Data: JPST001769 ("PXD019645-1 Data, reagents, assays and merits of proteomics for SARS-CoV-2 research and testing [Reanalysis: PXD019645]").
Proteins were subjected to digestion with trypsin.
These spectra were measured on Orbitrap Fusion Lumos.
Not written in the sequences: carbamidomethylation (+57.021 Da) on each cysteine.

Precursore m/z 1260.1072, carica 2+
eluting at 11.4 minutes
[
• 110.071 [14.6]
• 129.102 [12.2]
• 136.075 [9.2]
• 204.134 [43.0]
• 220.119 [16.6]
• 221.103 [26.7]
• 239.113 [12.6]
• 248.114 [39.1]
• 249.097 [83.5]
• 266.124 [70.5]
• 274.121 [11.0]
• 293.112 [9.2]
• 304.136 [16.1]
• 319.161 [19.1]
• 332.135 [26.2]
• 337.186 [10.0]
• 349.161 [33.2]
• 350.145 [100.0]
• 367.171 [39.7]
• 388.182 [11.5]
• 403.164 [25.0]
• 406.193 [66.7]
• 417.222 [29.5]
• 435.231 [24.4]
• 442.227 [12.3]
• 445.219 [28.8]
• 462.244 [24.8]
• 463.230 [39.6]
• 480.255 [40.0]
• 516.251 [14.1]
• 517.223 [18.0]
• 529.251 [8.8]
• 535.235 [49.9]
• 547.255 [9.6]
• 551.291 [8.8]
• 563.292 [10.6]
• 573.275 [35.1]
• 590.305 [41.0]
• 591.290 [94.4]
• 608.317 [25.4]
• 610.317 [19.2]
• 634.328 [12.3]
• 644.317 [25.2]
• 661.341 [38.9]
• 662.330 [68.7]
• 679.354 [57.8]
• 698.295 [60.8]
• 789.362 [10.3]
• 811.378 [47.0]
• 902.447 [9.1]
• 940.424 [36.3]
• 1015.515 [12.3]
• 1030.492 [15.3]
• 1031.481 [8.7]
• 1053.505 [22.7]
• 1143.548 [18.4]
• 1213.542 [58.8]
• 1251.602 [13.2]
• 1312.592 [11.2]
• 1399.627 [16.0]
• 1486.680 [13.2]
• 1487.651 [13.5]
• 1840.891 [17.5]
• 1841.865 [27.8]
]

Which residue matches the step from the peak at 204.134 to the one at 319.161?
Observed 115.027, residue mass 115.027, matched to aspartate (D).

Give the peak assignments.
110.071: imm(H)
129.102: y1-H2O+
136.075: imm(Y)
204.134: y2+
221.103: int. HT-H2O
239.113: int. HT
248.114: b2-H2O+
249.097: b2-NH3+
266.124: b2+
274.121: int. CL
293.112: int. YE
319.161: y3+
349.161: b3-H2O+
350.145: b3-NH3+
367.171: b3+
388.182: y4-H2O+
403.164: int. CLE
406.193: y4+
442.227: int. PGSIS
462.244: b4-H2O+
463.230: b4-NH3+
480.255: b4+
516.251: int. CLEL
517.223: y5-H2O+
535.235: y5+
590.305: b5-H2O+
591.290: b5-NH3+
608.317: b5+
661.341: b6-H2O+
662.330: b6-NH3+
679.354: b6+
698.295: y6+
811.378: y7+
902.447: b9-H2O+
940.424: y8+
1015.515: b10-H2O+
1053.505: y9+
1213.542: y10+
1251.602: precursor-NH3++
1312.592: y11+
1399.627: y12+
1486.680: y13+
1840.891: y17+

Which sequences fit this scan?
QHTLQAPGSISSVCLELYESDGK, 99%

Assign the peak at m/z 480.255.
At m/z 480.255: b4+, corresponding to the first 4 residues (QHTL), charge 1+.

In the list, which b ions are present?
b2, b3, b4, b5 and b6.

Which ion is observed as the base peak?
m/z 350.145 is assigned as b3-NH3+, that is, the first 3 residues (QHT), charge 1+ after loss of ammonia.